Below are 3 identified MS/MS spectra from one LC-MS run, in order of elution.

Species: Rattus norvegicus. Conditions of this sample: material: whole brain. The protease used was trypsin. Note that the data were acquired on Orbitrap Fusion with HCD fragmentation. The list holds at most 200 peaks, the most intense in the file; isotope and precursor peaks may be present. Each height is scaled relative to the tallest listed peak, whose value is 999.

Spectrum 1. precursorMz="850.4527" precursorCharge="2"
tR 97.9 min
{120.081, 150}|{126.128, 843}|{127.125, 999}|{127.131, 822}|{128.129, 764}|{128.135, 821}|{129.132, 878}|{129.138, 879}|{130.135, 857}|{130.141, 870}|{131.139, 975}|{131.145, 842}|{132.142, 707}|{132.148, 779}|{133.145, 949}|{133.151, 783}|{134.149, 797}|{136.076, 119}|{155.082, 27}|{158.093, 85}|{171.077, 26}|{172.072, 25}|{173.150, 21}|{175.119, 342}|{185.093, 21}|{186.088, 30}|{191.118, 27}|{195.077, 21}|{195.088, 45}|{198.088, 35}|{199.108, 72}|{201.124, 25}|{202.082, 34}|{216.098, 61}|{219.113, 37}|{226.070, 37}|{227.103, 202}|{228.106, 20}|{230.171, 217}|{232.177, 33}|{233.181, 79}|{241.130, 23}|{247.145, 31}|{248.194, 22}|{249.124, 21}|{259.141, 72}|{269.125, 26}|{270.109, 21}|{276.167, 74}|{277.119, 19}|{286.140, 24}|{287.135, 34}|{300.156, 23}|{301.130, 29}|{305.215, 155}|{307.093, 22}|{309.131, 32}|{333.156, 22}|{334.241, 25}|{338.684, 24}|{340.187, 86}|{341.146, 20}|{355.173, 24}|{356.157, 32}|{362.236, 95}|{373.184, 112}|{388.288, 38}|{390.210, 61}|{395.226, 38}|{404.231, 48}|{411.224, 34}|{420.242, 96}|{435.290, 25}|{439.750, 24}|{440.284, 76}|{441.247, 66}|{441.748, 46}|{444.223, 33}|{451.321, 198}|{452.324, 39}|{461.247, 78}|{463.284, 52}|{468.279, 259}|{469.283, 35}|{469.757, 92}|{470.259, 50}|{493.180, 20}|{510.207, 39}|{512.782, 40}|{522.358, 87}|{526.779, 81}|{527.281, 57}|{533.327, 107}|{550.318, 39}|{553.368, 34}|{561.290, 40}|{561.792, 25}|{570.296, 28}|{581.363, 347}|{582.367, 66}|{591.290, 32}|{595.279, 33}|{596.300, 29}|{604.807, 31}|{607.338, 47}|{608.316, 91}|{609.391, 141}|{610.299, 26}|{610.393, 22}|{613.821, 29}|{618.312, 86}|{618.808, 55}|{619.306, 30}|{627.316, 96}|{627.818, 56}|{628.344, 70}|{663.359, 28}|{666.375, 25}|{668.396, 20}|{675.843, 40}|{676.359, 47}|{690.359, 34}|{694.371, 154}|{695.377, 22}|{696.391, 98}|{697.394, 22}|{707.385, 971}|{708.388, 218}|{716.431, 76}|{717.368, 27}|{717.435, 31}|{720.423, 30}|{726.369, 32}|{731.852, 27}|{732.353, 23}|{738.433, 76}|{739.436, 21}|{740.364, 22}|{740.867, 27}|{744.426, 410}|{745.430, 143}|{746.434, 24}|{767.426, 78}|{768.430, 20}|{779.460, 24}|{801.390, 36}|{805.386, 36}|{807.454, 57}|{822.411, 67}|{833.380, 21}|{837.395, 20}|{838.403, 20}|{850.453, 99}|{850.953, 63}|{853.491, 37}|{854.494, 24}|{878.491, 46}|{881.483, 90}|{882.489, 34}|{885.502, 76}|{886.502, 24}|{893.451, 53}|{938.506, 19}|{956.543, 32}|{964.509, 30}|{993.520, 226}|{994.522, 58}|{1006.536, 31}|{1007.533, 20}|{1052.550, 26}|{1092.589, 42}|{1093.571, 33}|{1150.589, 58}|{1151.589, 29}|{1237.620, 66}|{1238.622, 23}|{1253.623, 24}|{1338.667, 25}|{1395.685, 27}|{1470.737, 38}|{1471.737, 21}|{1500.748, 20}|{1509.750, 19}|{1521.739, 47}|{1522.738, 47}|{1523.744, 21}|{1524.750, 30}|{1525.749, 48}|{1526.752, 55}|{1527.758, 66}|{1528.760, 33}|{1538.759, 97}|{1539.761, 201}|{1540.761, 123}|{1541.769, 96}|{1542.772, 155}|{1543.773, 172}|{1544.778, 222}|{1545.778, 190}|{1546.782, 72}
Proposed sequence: [TMTpro]-GTSGSLADVFANTR
Certainty: 99%
What each peak is: 175.119 [y1] | 276.167 [y2] | 390.210 [y3] | 461.247 [y4] | 608.316 [y5] | 707.385 [y6] | 822.411 [y7] | 893.451 [y8] | 1006.536 [y9] | 1093.571 [y10] | 1150.589 [y11] | 1237.620 [y12] | 1338.667 [y13] | 362.236 [b1] | 463.284 [b2] | 550.318 [b3] | 607.338 [b4] | 694.371 [b5] | 807.454 [b6] | 878.491 [b7] | 993.520 [b8] | 1092.589 [b9] | 158.093 [y1-NH3] | 259.141 [y2-NH3] | 373.184 [y3-NH3] | 444.223 [y4-NH3] | 591.290 [y5-NH3] | 690.359 [y6-NH3] | 805.386 [y7-NH3] | 676.359 [b5-H2O] | 334.241 [a1] | 435.290 [a2] | 666.375 [a5] | 779.460 [a6] | 850.453 [precursor²⁺] | 269.125 [int(ANT-H2O)] | 286.140 [int(ADV)] | 287.135 [int(ANT)] | 300.156 [int(LAD)] | 333.156 [int(FAN)] | 120.081 [imm F] | 305.215 [cleaved tag] | 126.128 [reporter] | 127.125 [reporter] | 127.131 [reporter] | 128.129 [reporter] | 128.135 [reporter] | 129.132 [reporter] | 129.138 [reporter] | 130.135 [reporter] | 130.141 [reporter] | 131.139 [reporter] | 131.145 [reporter] | 132.142 [reporter] | 132.148 [reporter] | 133.145 [reporter] | 133.151 [reporter] | 134.149 [reporter] | 695.377 [b5 M+1] | 708.388 [y6 M+1] | 850.953 [precursor²⁺ M+1] | 994.522 [b8 M+1] | 1007.533 [y9 M+1] | 1151.589 [y11 M+1] | 1238.622 [y12 M+1]

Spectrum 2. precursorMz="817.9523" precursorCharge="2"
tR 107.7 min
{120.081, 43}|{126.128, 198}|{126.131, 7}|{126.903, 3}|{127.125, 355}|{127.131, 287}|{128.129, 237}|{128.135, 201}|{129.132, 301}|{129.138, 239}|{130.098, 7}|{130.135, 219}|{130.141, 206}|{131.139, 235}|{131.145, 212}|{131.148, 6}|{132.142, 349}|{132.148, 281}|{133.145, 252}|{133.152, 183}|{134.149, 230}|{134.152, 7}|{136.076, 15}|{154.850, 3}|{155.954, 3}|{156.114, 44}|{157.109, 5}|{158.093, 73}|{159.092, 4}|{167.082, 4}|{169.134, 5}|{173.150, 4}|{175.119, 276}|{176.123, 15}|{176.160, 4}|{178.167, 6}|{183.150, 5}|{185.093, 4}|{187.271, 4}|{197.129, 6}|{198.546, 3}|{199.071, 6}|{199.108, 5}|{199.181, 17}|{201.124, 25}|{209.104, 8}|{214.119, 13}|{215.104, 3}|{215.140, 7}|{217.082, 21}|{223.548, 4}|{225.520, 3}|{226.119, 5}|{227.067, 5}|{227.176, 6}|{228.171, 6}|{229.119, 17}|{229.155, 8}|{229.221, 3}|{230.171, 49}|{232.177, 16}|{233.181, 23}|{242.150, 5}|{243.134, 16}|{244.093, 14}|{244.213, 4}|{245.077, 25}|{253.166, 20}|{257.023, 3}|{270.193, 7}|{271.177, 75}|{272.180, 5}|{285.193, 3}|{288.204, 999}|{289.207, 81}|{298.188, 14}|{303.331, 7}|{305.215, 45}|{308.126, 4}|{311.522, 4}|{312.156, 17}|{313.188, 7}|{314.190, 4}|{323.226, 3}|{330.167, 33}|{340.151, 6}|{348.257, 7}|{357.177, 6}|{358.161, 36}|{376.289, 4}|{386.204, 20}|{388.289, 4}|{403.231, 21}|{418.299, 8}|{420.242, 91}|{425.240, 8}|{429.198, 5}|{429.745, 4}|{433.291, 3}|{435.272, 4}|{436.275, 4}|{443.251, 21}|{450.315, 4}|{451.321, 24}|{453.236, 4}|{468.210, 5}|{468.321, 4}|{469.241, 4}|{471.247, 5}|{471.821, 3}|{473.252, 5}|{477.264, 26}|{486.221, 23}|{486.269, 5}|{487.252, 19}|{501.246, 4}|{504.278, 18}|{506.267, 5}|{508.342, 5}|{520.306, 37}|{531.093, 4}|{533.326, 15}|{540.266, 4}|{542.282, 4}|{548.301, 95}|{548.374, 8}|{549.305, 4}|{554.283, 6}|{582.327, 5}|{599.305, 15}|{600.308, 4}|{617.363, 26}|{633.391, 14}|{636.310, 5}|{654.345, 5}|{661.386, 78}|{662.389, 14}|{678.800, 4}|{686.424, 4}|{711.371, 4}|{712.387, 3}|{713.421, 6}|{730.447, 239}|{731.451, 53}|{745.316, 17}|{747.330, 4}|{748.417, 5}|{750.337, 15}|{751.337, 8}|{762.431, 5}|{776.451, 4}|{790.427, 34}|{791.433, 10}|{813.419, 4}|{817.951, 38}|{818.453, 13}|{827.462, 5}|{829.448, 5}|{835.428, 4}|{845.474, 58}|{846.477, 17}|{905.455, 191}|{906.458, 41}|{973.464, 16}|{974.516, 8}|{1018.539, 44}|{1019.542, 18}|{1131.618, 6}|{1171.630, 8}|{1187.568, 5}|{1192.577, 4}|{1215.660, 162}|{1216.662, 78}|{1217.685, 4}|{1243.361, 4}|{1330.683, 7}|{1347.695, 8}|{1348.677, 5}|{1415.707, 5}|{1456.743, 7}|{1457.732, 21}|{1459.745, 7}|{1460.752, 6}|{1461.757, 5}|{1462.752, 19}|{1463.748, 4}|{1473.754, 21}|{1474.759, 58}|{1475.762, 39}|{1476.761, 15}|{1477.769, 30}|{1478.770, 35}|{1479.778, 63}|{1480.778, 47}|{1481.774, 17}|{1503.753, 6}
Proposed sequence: [TMTpro]-DGAIEDIITDLR
Certainty: 99%
What each peak is: 175.119 [y1] | 288.204 [y2] | 403.231 [y3] | 504.278 [y4] | 617.363 [y5] | 730.447 [y6] | 845.474 [y7] | 974.516 [y8] | 1215.660 [y11] | 420.242 [b1] | 477.264 [b2] | 548.301 [b3] | 661.386 [b4] | 790.427 [b5] | 905.455 [b6] | 1018.539 [b7] | 1131.618 [b8] | 1347.695 [b10] | 157.109 [y1-H2O] | 158.093 [y1-NH3] | 270.193 [y2-H2O] | 271.177 [y2-NH3] | 386.204 [y3-NH3] | 486.269 [y4-H2O] | 487.252 [y4-NH3] | 713.421 [y6-NH3] | 827.462 [y7-H2O] | 520.306 [a3] | 633.391 [a4] | 762.431 [a5] | 817.951 [precursor²⁺] | 197.129 [int(IT-H2O)] | 199.071 [int(TD-H2O)] | 199.181 [int(II-CO)] | 201.124 [int(DI-CO)] | 215.140 [int(IT)] | 217.082 [int(TD)] | 227.067 [int(ED-H2O)] | 227.176 [int(II)] | 229.119 [int(DI)] | 242.150 [int(GAI)] | 243.134 [int(IE)] | 245.077 [int(ED)] | 312.156 [int(ITD-H2O)] | 330.167 [int(ITD)] | 340.151 [int(IED-H2O)] | 358.161 [int(IED)] | 429.198 [int(AIED)] | 443.251 [int(DIIT)] | 471.247 [int(IEDI)] | 305.215 [cleaved tag] | 126.128 [reporter] | 126.131 [reporter] | 127.125 [reporter] | 127.131 [reporter] | 128.129 [reporter] | 128.135 [reporter] | 129.132 [reporter] | 129.138 [reporter] | 130.135 [reporter] | 130.141 [reporter] | 131.139 [reporter] | 131.145 [reporter] | 131.148 [reporter] | 132.142 [reporter] | 132.148 [reporter] | 133.145 [reporter] | 133.152 [reporter] | 134.149 [reporter] | 134.152 [reporter] | 176.123 [y1 M+1] | 272.180 [y2-NH3 M+1] | 289.207 [y2 M+1] | 549.305 [b3 M+1] | 662.389 [b4 M+1] | 731.451 [y6 M+1] | 791.433 [b5 M+1] | 818.453 [precursor²⁺ M+1] | 846.477 [y7 M+1] | 906.458 [b6 M+1] | 1019.542 [b7 M+1] | 1216.662 [y11 M+1]

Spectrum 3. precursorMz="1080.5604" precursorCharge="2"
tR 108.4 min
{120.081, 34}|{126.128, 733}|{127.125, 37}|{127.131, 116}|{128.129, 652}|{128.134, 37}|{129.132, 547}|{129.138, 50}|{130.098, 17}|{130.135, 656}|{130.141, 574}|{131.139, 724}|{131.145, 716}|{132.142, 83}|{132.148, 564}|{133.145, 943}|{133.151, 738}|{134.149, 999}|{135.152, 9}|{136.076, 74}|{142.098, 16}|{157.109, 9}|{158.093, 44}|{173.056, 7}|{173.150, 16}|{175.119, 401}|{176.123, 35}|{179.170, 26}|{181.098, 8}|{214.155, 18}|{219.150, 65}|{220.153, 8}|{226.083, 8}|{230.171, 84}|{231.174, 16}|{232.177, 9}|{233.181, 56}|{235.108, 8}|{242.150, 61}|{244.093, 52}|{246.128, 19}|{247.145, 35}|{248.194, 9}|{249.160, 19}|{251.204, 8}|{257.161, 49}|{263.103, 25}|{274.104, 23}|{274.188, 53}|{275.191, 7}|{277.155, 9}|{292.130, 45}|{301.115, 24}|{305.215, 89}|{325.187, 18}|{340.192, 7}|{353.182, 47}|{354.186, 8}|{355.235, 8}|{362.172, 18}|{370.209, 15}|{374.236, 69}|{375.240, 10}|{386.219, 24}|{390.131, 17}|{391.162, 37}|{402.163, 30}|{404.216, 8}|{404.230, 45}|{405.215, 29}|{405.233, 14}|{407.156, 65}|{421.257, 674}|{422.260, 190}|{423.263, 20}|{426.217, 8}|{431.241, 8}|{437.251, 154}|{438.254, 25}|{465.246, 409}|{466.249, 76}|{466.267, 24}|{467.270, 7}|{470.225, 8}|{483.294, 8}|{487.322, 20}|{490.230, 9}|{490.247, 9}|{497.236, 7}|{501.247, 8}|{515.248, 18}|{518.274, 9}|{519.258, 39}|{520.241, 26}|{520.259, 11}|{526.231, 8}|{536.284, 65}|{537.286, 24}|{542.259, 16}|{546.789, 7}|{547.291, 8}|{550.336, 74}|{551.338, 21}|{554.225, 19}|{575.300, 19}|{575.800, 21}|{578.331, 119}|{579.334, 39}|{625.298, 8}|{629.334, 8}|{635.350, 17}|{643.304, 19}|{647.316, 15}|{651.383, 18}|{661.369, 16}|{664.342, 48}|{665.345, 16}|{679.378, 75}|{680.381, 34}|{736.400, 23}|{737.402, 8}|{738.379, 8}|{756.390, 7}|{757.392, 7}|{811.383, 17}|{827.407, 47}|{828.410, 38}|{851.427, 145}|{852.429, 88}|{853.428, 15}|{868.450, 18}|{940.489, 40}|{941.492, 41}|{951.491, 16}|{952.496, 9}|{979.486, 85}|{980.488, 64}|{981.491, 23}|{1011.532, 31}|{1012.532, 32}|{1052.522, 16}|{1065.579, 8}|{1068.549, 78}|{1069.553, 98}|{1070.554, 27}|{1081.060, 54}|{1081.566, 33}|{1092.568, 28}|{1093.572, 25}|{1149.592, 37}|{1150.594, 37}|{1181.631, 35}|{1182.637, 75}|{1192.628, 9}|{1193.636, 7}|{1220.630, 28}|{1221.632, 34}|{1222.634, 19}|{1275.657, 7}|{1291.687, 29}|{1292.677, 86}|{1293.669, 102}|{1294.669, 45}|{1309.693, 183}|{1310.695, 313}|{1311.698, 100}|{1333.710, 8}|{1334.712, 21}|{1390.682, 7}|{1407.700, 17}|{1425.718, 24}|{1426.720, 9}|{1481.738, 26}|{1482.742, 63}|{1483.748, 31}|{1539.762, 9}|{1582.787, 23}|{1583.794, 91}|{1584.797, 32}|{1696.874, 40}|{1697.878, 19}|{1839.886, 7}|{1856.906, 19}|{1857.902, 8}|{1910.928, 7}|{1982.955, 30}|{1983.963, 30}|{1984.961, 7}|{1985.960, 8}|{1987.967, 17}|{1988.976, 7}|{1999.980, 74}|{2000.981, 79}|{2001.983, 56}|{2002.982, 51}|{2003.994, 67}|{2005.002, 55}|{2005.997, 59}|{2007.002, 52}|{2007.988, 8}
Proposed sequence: [TMTpro]-C[Carbamidomethyl]ITGDQLGALYQDFVR
Certainty: 99%
What each peak is: 175.119 [y1] | 274.188 [y2] | 421.257 [y3] | 536.284 [y4] | 664.342 [y5] | 827.407 [y6] | 940.489 [y7] | 1011.532 [y8] | 1068.549 [y9] | 1181.631 [y10] | 1309.693 [y11] | 1481.738 [y13] | 1582.787 [y14] | 465.246 [b1] | 578.331 [b2] | 679.378 [b3] | 736.400 [b4] | 851.427 [b5] | 979.486 [b6] | 1092.568 [b7] | 1149.592 [b8] | 1220.630 [b9] | 1333.710 [b10] | 157.109 [y1-H2O] | 158.093 [y1-NH3] | 257.161 [y2-NH3] | 404.230 [y3-NH3] | 518.274 [y4-H2O] | 519.258 [y4-NH3] | 647.316 [y5-NH3] | 1291.687 [y11-H2O] | 1292.677 [y11-NH3] | 1407.700 [y12-NH3] | 661.369 [b3-H2O] | 437.251 [a1] | 550.336 [a2] | 651.383 [a3] | 951.491 [a6] | 1192.628 [a9] | 173.056 [int(GD)] | 214.155 [int(QL-CO)] | 219.150 [int(FV-CO)] | 235.108 [int(DF-CO)] | 242.150 [int(QL)] | 244.093 [int(DQ)] | 247.145 [int(FV)] | 249.160 [int(LY-CO)] | 263.103 [int(DF)] | 274.104 [int(TGD)] | 277.155 [int(LY)] | 292.130 [int(YQ)] | 301.115 [int(GDQ)] | 355.235 [int(LGAL)] | 362.172 [int(DFV)] | 370.209 [int(QLGA)] | 391.162 [int(QDF)] | 402.163 [int(TGDQ)] | 405.215 [int(LYQ)] | 407.156 [int(YQD)] | 490.230 [int(QDFV)] | 520.241 [int(LYQD)] | 554.225 [int(YQDF)] | 120.081 [imm F] | 136.076 [imm Y] | 305.215 [cleaved tag] | 126.128 [reporter] | 127.125 [reporter] | 127.131 [reporter] | 128.129 [reporter] | 128.134 [reporter] | 129.132 [reporter] | 129.138 [reporter] | 130.135 [reporter] | 130.141 [reporter] | 131.139 [reporter] | 131.145 [reporter] | 132.142 [reporter] | 132.148 [reporter] | 133.145 [reporter] | 133.151 [reporter] | 134.149 [reporter] | 135.152 [reporter] | 176.123 [y1 M+1] | 220.153 [int(FV-CO) M+1] | 275.191 [y2 M+1] | 405.233 [y3-NH3 M+1] | 422.260 [y3 M+1] | 423.263 [y3 M+2] | 438.254 [a1 M+1] | 466.249 [b1 M+1] | 520.259 [y4-NH3 M+1] | 537.286 [y4 M+1] | 551.338 [a2 M+1] | 579.334 [b2 M+1] | 665.345 [y5 M+1] | 680.381 [b3 M+1] | 737.402 [b4 M+1] | 828.410 [y6 M+1] | 852.429 [b5 M+1] | 853.428 [b5 M+2] | 941.492 [y7 M+1] | 952.496 [a6 M+1] | 980.488 [b6 M+1] | 981.491 [b6 M+2] | 1012.532 [y8 M+1] | 1069.553 [y9 M+1] | 1070.554 [y9 M+2] | 1093.572 [b7 M+1] | 1150.594 [b8 M+1] | 1193.636 [a9 M+1] | 1221.632 [b9 M+1] | 1222.634 [b9 M+2] | 1293.669 [y11-NH3 M+1] | 1294.669 [y11-NH3 M+2]